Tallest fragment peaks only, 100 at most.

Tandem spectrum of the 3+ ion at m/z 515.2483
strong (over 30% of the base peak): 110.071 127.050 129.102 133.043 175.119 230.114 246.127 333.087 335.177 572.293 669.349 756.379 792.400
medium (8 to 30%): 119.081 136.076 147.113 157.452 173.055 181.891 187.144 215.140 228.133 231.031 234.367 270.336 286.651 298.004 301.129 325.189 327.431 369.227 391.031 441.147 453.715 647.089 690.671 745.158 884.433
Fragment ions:
175.12: y1 +R
572.29: y4 +PYH
286.65: y4^2
669.35: y5 +P
335.18: y5^2
756.38: y6 +S
884.43: y7 +Q
173.06: b2 +GD
333.09: b3 +C[Carbamidomethyl]
187.14: IT-28 internal
215.14: IT internal
230.11: TQ internal
301.13: YH internal
110.07: imm H
133.04: imm C(cam)
136.08: imm Y
Assignment: GDC[Carbamidomethyl]LITQSPPYHR
Match probability: 99%
Neutral mass: 1542.723 Da

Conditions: Digest: trypsin. The mass spectrometer was Q Exactive.